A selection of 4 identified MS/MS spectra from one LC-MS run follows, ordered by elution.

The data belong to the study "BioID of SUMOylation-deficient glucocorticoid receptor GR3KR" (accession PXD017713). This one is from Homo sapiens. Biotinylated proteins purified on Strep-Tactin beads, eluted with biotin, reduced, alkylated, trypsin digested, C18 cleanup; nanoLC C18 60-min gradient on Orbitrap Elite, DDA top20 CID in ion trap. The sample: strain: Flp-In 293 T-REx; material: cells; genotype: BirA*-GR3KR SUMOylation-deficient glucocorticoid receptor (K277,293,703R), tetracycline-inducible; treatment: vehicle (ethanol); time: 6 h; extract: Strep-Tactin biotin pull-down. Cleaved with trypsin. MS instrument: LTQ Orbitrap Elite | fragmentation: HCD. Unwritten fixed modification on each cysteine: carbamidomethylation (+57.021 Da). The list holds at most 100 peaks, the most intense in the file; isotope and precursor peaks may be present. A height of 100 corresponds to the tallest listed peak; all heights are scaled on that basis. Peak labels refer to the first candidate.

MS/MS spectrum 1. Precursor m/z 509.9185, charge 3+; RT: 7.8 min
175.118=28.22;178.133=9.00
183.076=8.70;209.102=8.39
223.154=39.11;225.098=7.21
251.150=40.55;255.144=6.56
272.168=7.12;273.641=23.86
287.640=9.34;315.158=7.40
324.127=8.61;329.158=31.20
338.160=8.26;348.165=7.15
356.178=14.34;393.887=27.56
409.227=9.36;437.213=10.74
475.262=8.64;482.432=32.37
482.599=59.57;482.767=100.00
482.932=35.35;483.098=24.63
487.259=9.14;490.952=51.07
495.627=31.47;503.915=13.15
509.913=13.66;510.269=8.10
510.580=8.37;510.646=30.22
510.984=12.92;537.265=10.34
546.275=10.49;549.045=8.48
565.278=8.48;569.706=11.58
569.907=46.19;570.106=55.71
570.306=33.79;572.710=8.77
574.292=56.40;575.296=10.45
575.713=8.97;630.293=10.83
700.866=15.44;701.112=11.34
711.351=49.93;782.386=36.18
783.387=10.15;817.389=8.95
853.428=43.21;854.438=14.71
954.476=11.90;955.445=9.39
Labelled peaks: y1 (175.118) | y2 (272.168) | y4 (487.259) | y5 (574.292) | y6 (711.351) | y6++ (356.178) | y7 (782.386) | y8 (853.428) | y9 (954.476) | y10++ (546.275) | b2 (251.150) | b4 (437.213) | b5++ (287.640) | b6++ (338.160) | b8 (817.389) | y2-NH3 (255.144) | y10-H2O++ (537.265) | y12-H2O++ (630.293) | b3-H2O (348.165) | b6-H2O++ (329.158) | a2 (223.154) | precursor-H2O+++ (503.915) | precursor+++ (509.913) | int(AH) (209.102) | int(HS) (225.098) | int(DAH) (324.127) | y5 isotope (575.296) | y7 isotope (783.387) | y8 isotope (854.438)
First choice: HLDAHTAAHSQSPR
Confidence in the match: 0.99
Not ruled out: none

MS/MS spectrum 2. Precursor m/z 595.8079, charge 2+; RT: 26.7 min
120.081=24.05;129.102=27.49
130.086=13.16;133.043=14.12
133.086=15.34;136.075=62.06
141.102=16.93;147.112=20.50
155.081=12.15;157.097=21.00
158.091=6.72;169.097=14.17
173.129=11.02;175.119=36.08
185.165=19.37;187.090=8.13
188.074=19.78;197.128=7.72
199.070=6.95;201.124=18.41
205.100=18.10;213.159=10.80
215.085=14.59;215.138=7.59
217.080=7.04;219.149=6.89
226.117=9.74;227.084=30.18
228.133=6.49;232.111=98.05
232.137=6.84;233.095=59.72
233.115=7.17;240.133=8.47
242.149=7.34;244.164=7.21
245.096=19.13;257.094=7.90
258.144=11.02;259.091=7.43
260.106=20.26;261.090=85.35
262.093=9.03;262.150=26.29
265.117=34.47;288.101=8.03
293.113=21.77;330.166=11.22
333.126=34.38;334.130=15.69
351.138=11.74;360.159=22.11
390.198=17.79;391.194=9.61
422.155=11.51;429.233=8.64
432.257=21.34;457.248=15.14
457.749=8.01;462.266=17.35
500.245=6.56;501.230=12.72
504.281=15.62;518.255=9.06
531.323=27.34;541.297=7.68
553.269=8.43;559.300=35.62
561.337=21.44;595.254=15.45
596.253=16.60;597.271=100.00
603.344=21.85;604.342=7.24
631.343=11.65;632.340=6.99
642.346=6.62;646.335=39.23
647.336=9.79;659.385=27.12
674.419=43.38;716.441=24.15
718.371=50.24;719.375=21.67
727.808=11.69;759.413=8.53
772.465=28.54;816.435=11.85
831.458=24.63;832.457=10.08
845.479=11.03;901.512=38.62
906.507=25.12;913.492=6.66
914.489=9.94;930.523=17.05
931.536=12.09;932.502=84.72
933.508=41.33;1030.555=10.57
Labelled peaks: y1 (147.112) | y3 (390.198) | y4 (518.255) | y5 (631.343) | y6 (718.371) | y7 (831.458) | y8 (930.523) | b2 (261.090) | b3 (360.159) | y1-H2O (129.102) | y1-NH3 (130.086) | y2-H2O (258.144) | y4-H2O (500.245) | y4-NH3 (501.230) | y8-NH3 (913.492) | y8-NH3++ (457.248) | a2 (233.095) | int(EVIS) (429.233) | b2 isotope (262.093) | y8-NH3++ isotope (457.749) | y6 isotope (719.375) | y7 isotope (832.457)
First choice: MEVISLQNEK
Confidence in the match: 0.99
Not ruled out: none

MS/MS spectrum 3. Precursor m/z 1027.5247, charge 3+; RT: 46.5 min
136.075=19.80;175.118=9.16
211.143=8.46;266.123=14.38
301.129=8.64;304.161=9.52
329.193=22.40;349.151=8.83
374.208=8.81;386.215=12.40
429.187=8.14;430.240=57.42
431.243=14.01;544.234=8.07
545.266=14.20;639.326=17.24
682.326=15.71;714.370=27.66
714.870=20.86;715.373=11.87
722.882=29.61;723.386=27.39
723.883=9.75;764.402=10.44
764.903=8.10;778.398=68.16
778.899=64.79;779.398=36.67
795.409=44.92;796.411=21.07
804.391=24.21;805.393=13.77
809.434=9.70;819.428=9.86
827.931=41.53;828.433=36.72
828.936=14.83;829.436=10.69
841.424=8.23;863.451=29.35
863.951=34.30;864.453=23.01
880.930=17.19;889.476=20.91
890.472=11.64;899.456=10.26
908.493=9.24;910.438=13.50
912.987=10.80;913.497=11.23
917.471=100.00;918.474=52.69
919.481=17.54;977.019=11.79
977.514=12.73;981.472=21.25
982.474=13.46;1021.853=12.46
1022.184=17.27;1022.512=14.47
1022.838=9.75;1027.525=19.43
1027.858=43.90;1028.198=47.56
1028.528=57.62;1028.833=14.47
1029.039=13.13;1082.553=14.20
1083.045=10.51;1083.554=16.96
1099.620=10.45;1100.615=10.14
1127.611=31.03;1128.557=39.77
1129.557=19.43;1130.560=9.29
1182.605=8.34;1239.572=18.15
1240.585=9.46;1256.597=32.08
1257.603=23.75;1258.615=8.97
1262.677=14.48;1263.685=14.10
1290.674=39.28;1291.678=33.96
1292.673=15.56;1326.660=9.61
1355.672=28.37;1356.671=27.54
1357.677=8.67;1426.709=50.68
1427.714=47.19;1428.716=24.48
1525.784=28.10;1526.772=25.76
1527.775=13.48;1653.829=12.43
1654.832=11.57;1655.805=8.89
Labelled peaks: y1 (175.118) | y3 (329.193) | y4 (430.240) | y5 (545.266) | y6 (682.326) | y7 (795.409) | y8 (910.438) | y9 (981.472) | y10 (1128.557) | y11 (1256.597) | y12 (1355.672) | y13 (1426.709) | y14 (1525.784) | y15 (1653.829) | y19++ (1082.553) | b4 (544.234) | b6 (804.391) | b7 (917.471) | b9 (1127.611) | b10 (1290.674) | b11++ (714.370) | b12++ (778.398) | b13++ (827.931) | b14++ (863.451) | b15++ (912.987) | b16++ (977.019) | y11-NH3 (1239.572) | b7-H2O (899.456) | b13-NH3++ (819.428) | a7 (889.476) | a9 (1099.620) | a10 (1262.677) | precursor-NH3+++ (1021.853) | precursor+++ (1027.525) | int(IP) (211.143) | int(HQ) (266.123) | int(YH) (301.129) | int(PIY) (374.208) | int(YHQ) (429.187) | int(PIYHQ) (639.326) | immonium Y (136.075) | y4 isotope (431.243) | b11++ isotope (714.870) | b11++ 2nd isotope (715.373) | b12++ isotope (778.899) | b12++ 2nd isotope (779.398) | y7 isotope (796.411) | b6 isotope (805.393) | b13++ isotope (828.433) | b13++ 2nd isotope (828.936) | b13++ 3rd isotope (829.436) | b14++ isotope (863.951) | b14++ 2nd isotope (864.453) | a7 isotope (890.472) | b7 isotope (918.474) | b7 2nd isotope (919.481) | b16++ isotope (977.514) | y9 isotope (982.474) | precursor-NH3+++ isotope (1022.184) | precursor-NH3+++ 2nd isotope (1022.512) | precursor-NH3+++ 3rd isotope (1022.838) | precursor+++ isotope (1027.858) | precursor+++ 2nd isotope (1028.198) | precursor+++ 3rd isotope (1028.528) | y19++ isotope (1083.045) | y19++ 2nd isotope (1083.554) | a9 isotope (1100.615) | y10 isotope (1129.557) | y10 2nd isotope (1130.560) | y11-NH3 isotope (1240.585) | y11 isotope (1257.603) | y11 2nd isotope (1258.615) | a10 isotope (1263.685) | b10 isotope (1291.678) | b10 2nd isotope (1292.673) | y12 isotope (1356.671) | y12 2nd isotope (1357.677) | y13 isotope (1427.714) | y13 2nd isotope (1428.716) | y15 isotope (1654.832)
First choice: EREEFLIPIYHQVAVQFADLHDTPGR
Confidence in the match: 0.99
Not ruled out: none

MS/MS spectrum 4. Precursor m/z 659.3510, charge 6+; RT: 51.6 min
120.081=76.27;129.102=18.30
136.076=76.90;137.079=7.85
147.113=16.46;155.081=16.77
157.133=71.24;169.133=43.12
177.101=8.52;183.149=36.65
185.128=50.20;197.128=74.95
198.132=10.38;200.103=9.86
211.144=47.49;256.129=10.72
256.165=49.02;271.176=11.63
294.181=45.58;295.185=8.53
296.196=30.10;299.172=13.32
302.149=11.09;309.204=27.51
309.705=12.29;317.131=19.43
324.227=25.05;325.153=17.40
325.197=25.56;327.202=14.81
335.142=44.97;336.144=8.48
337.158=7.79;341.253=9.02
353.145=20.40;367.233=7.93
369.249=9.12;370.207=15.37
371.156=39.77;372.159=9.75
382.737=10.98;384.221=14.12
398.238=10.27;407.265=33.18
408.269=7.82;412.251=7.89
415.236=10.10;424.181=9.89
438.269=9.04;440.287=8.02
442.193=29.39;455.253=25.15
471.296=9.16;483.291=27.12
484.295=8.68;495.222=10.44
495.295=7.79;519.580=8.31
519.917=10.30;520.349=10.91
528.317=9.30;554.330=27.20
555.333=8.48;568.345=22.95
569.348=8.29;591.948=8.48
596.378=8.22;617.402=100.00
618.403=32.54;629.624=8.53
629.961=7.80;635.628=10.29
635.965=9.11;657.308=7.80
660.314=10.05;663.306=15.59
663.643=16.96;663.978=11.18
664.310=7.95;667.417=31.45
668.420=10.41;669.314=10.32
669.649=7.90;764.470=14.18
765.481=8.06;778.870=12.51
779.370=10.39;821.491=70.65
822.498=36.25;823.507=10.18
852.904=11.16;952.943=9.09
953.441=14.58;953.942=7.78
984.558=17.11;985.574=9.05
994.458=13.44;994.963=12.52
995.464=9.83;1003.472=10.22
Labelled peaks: y1 (147.113) | y2 (294.181) | y3 (407.265) | y4 (520.349) | y5 (617.402) | y5++ (309.204) | y6++ (382.737) | y7 (821.491) | y8 (984.558) | b2 (185.128) | b3 (256.165) | b4 (369.249) | b5 (440.287) | b7 (568.345) | b8 (667.417) | b9 (764.470) | y1-H2O (129.102) | a2 (157.133) | a4 (341.253) | int(AAG) (200.103) | int(PGT) (256.129) | int(VPV) (296.196) | int(AAGV) (299.172) | int(GFP) (302.149) | int(PII) (324.227) | int(AIAA) (327.202) | int(PGTD) (371.156) | int(GFPI) (415.236) | int(PGTDA) (442.193) | int(FPII) (471.296) | immonium F (120.081) | immonium Y (136.076) | immonium Y isotope (137.079) | y2 isotope (295.185) | y5++ isotope (309.705) | int(PGTD) isotope (372.159) | y3 isotope (408.269) | b7 isotope (569.348) | y5 isotope (618.403) | b8 isotope (668.420) | y7 isotope (822.498) | y7 2nd isotope (823.507)
First choice: AIAIAAGVPVVPGTDAPITSLHEAHEFSNTYGFPIIFK
Confidence in the match: 0.90
Not ruled out: none